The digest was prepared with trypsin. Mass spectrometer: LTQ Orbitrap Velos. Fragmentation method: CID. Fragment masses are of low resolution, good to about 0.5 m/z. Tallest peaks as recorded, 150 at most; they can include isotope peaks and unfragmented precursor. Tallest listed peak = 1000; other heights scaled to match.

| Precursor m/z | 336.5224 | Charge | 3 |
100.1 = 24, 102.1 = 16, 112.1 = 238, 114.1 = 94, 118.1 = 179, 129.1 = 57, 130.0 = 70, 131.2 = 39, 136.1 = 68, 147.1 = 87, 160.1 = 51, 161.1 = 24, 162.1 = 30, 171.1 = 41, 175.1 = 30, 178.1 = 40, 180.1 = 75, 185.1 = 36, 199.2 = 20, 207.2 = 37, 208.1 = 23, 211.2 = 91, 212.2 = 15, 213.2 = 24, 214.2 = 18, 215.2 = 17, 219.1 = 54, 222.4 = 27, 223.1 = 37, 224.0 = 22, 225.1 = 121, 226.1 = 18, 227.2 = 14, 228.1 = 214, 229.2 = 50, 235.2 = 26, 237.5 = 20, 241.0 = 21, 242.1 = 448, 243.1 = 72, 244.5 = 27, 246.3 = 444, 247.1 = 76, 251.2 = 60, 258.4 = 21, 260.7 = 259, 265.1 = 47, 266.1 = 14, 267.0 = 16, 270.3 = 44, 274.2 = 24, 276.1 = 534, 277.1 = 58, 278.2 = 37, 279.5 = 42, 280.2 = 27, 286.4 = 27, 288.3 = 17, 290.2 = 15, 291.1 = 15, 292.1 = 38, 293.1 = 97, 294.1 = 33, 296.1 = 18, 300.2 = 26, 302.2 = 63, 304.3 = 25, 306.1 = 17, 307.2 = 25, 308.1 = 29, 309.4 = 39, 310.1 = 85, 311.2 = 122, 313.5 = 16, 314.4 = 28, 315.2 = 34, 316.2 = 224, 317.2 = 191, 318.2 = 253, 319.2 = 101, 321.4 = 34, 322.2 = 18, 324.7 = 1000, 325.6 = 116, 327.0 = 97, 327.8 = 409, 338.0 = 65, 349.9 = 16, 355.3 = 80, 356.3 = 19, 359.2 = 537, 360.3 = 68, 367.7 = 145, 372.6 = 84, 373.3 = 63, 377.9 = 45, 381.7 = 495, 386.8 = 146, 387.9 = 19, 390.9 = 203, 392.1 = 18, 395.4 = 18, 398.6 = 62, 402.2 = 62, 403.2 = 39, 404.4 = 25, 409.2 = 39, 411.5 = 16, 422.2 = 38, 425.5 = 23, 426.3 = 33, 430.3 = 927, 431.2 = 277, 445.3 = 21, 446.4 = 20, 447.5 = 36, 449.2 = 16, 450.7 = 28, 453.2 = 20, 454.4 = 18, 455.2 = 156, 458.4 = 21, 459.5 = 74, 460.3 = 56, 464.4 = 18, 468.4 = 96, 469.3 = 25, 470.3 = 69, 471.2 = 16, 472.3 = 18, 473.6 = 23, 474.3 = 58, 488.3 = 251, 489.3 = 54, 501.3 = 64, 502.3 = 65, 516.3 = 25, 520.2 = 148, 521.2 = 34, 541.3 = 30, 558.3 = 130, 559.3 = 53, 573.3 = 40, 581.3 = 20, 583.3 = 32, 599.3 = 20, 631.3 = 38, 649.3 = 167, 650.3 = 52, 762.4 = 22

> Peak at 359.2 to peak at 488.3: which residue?
Gap 129.1: glutamate (E), residue mass 129.0.

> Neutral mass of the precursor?
In daltons, 1006.545, from (m/z − 1.00728) × 3.

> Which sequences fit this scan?
ARYEEIVK - 98%

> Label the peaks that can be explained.
136.1 -> Y immonium | 147.1 -> y(1) | 228.1 -> b(2) | 246.3 -> y(2) | 260.7 -> b(4)²⁺ | 316.2 -> b(5)-H2O²⁺ | 359.2 -> y(3) | 360.3 -> y(3) isotope | 372.6 -> b(6)-H2O²⁺ | 381.7 -> b(6)²⁺ | 390.9 -> y(6)²⁺ | 488.3 -> y(4) | 489.3 -> y(4) isotope | 520.2 -> b(4) | 521.2 -> b(4) isotope | 649.3 -> b(5) | 650.3 -> b(5) isotope